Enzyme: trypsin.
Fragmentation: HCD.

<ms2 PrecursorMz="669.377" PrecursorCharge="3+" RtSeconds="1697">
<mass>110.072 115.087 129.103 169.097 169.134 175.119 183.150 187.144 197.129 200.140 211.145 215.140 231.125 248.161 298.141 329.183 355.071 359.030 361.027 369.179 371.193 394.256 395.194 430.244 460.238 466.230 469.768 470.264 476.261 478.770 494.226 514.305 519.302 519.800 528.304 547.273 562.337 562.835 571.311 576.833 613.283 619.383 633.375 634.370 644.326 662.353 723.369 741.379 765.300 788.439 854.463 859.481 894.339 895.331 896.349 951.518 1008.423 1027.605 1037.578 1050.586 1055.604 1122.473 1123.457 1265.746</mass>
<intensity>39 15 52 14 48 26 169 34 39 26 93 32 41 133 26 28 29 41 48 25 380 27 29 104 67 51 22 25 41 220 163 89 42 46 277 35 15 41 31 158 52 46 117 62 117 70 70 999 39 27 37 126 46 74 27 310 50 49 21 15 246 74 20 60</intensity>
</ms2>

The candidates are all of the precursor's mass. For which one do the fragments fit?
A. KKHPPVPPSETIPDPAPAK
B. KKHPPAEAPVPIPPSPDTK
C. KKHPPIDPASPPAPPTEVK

Option B.

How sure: confident, 99%
Fragment matches: 741.379 -> y7 | 371.193 -> y7++ | 951.518 -> y9 | 528.304 -> b10++ | 1055.604 -> b10 | 478.770 -> b9++ | 183.150 -> internal PI-CO | 494.226 -> internal PPSPD | 576.833 -> b11++ | 248.161 -> y2 | 859.481 -> b8 | 633.375 -> b12++ | 644.326 -> y6 | 430.244 -> b8++ | 211.145 -> internal PI | 723.369 -> y7-H2O | 460.238 -> y4 | 1265.746 -> b12 | 129.103 -> b2++ | 466.230 -> internal PPAEA | 1027.605 -> a10 | 169.134 -> internal PV-CO | 519.800 -> b10-H2O++ isotope | 519.302 -> b10-H2O++ | 476.261 -> y9++ | 110.072 -> Imm-H | 197.129 -> internal PV | 854.463 -> y8 | 547.273 -> y5 | 395.194 -> internal PPAE | 788.439 -> b7 | 394.256 -> b3 | 298.141 -> internal PAE | 369.179 -> internal PAEA | 469.768 -> b9-H2O++ | 1050.586 -> y10 | 169.097 -> internal PA